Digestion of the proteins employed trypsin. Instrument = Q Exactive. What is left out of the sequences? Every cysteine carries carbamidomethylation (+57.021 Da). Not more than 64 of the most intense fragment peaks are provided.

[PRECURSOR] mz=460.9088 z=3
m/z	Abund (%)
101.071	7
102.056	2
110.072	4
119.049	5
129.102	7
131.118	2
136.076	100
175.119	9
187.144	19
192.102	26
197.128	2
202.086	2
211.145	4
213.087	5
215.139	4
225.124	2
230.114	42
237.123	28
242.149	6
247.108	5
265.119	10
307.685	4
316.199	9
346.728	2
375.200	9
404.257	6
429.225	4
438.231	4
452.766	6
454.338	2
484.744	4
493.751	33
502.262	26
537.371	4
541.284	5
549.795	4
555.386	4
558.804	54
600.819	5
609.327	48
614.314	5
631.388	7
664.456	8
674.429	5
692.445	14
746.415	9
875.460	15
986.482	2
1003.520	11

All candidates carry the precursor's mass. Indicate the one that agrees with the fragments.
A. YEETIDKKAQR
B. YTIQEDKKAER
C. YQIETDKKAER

B.

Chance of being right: 0.99
Identified fragments:
Q immonium	101.071
E immonium	102.056
Y immonium	136.076
y1	175.119
TI-CO internal	187.144
TI-H2O internal	197.128
TI internal	215.139
a2	237.123
IQ internal	242.149
b2-H2O	247.108
b2	265.119
y5-NH3++	307.685
y5++	316.199
y3	375.200
y7-H2O++	429.225
y7++	438.231
y8-NH3++	493.751
y8++	502.262
y9-H2O++	549.795
y9++	558.804
y10-NH3++	600.819
y10++	609.327
y5	631.388
y6	746.415
y7	875.460
y8-NH3	986.482
y8	1003.520